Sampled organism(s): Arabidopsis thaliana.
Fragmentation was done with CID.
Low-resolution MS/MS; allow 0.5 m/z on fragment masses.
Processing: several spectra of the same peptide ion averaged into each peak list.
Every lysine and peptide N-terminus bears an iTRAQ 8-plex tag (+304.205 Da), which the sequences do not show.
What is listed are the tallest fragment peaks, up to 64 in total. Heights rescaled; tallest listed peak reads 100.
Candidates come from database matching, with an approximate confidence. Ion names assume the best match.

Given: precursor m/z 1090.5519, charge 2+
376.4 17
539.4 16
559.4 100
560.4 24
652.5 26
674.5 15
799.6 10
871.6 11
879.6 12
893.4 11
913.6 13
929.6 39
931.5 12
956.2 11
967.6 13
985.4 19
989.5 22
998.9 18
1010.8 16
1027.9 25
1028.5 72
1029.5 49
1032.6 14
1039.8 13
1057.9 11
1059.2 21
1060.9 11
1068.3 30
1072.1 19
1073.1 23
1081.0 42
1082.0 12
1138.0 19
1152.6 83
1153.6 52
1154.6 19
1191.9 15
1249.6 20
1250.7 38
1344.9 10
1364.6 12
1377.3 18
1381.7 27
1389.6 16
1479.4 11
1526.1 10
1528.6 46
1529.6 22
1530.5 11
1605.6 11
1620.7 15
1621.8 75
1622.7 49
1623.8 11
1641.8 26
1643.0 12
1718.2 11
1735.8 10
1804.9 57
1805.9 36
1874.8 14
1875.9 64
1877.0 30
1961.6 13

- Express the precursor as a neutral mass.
  Evaluating 2 × (m/z − 1.00728) gives 2179.089 Da.

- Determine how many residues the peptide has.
  Number of residues: 15.

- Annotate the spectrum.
  559.4 y(5); 674.5 y(6); 989.5 y(8); 1152.6 y(9); 1381.7 y(11); 1528.6 y(12); 1641.8 y(13); 1804.9 y(14); 376.4 b(1); 539.4 b(2); 652.5 b(3); 799.6 b(4); 913.6 b(5); 1028.5 b(6); 1621.8 b(10); 1249.6 y(10)-H2O; 1364.6 y(11)-NH3; 1875.9 b(13)-NH3; 560.4 y(5) 13C; 1029.5 b(6) 13C; 1153.6 y(9) 13C; 1529.6 y(12) 13C; 1622.7 b(10) 13C; 1805.9 y(14) 13C; 1877.0 b(13)-NH3 13C

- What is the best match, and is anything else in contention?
  - AYLFNDYWEDIGTIR | 0.99

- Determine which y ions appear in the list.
  y5, y6, y8, y9, y11, y12, y13 and y14.